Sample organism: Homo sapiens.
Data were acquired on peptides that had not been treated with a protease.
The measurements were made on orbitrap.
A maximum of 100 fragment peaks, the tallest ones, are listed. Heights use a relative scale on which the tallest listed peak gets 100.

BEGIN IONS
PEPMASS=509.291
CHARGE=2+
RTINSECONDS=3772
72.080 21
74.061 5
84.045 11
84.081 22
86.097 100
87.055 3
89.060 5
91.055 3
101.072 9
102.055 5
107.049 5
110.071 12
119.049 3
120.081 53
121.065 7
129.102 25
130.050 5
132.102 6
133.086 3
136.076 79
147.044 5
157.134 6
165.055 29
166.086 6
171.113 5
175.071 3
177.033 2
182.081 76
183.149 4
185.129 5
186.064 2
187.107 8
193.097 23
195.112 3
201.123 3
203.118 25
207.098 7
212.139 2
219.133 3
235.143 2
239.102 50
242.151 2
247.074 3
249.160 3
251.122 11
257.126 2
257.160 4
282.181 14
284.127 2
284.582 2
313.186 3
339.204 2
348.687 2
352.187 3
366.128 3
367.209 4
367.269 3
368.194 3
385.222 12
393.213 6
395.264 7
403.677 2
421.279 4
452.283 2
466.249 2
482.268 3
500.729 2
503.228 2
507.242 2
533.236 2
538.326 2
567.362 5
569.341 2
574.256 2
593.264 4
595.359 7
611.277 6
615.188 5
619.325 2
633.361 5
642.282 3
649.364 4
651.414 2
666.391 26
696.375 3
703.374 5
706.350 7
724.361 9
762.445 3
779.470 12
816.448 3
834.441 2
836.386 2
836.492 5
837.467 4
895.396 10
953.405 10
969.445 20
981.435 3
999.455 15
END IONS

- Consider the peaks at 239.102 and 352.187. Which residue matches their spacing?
  Taking the difference yields 113.085, in agreement with leucine or isoleucine (L/I), residue mass 113.084.

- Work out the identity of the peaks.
  imm Q-NH3 at 84.045, imm K-NH3 at 84.081, imm L/I at 86.097, imm Q at 101.072, imm Y at 136.076, int. LA-CO at 157.134, int. LG at 171.113, y1+ at 182.081, int. LA at 185.129, y2+ at 239.102, int. ALG at 242.151, int. QQ at 257.126, b2+ at 257.160, int. PLA at 282.181, int. QPL at 339.204, y3+ at 352.187, b3-H2O+ at 367.209, b3-NH3+ at 368.194, b3+ at 385.222, int. PLAL at 395.264, int. PLALG at 452.283, b4+ at 482.268, a5+ at 567.362, b5+ at 595.359, y6+ at 633.361, b6-NH3+ at 649.364, b6+ at 666.391, b7-NH3+ at 762.445, b7+ at 779.470, b8+ at 836.492

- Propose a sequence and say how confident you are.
  KQQPLALGY
How sure: 0.99

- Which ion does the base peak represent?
  The identity of the m/z 86.097 peak is imm L/I: the immonium ion of leucine or isoleucine.

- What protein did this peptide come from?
  Mediator of RNA polymerase II transcription subunit 13-like (MED13L, Q71F56), residues 2091 to 2099.

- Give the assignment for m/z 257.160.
  It is b2+ at m/z 257.160: the first 2 residues (KQ), charge 1+.

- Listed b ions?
  b2, b3, b4, b5, b6, b7 and b8.